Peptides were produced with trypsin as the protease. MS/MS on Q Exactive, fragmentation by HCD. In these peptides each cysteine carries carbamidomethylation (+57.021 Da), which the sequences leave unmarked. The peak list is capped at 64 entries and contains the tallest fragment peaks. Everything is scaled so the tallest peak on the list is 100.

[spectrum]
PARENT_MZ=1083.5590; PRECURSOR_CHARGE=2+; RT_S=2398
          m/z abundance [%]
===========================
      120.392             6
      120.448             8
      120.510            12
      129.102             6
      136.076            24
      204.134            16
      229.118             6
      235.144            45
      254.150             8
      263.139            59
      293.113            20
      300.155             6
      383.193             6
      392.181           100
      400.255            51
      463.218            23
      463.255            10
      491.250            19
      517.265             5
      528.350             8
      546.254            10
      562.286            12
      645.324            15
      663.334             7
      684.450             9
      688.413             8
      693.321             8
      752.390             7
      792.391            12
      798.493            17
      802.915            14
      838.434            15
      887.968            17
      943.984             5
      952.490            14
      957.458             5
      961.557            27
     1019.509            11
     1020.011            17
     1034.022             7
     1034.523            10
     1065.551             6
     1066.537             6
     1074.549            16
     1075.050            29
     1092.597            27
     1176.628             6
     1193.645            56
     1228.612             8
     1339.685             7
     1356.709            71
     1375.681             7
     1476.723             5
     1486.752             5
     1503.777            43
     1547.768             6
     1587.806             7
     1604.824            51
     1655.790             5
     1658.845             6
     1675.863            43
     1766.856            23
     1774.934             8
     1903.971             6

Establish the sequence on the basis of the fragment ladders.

The neutral mass is 2165.103 Da for the 2+ precursor at m/z 1083.5590.

y series read C-terminus first; origin at water plus a proton (19.018):
y2 204.134: +185.116 = a gap, perhaps G + K
y4 400.255: +196.121 = a gap, perhaps P + V
y5 528.350: +128.095 = K
y6 684.450: +156.100 = R
y7 798.493: +114.043 = N
y8 961.557: +163.064 = Y
y9 1092.597: +131.040 = M
y10 1193.645: +101.048 = T
y11 1356.709: +163.064 = Y
y12 1503.777: +147.068 = F
y13 1604.824: +101.047 = T
y14 1675.863: +71.039 = A
y15 1774.934: +99.071 = V
y16 1903.971: +129.037 = E
Remaining mass between the last y ion and MH+: 262.14 = a gap, perhaps V + Y

b ions read from the N-terminal end; the starting point is a proton (1.007):
b2 263.139: +262.132 = a gap, perhaps V + Y
b3 392.181: +129.042 = E
b4 491.250: +99.069 = V
b5 562.286: +71.036 = A
b6 663.334: +101.048 = T
b? 1766.856: +1103.522 = a gap of unknown composition

These steps get as far as [262.132 Da]EVATFYTMYNRK[196.121 Da][185.116 Da], leaving the gaps open.

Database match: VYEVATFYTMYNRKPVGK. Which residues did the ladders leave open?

262.132 = VY (calculated 262.132)
196.121 = PV (calculated 196.121)
185.116 = GK (calculated 185.116)
Its calculated mass is 2165.098 Da, and the precursor gives 2165.103.

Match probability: 99%
Ions assigned: 392.181 = b3; 1356.709 = y11; 263.139 = b2; 1193.645 = y10; 400.255 = y4; 1604.824 = y13; 235.144 = a2; 1675.863 = y14; 1503.777 = y12; 1075.050 = prec-NH3^2; 961.557 = y8; 1092.597 = y9; 136.076 = immonium Y; 1766.856 = b14; 463.218 = internal YEVA; 293.113 = internal YE; 491.250 = b4; 798.493 = y7; 887.968 = y15^2; 204.134 = y2; 1074.549 = prec-H2O^2; 838.434 = y14^2; 645.324 = b6-H2O; 802.915 = y13^2; 952.490 = y16^2; 562.286 = b5; 792.391 = b7-H2O; 1034.523 = y17^2+i; 463.255 = a4; 684.450 = y6; 528.350 = y5; 1774.934 = y15; 254.150 = internal PVG; 1339.685 = y11-NH3; 663.334 = b6; 1587.806 = y13-NH3; 752.390 = y12^2; 1034.022 = y17^2; 229.118 = internal EV; 129.102 = y1-H2O; 300.155 = internal EVA; 1658.845 = y14-NH3; 1176.628 = y10-NH3; 1903.971 = y16; 943.984 = y16-NH3^2; 1486.752 = y12-NH3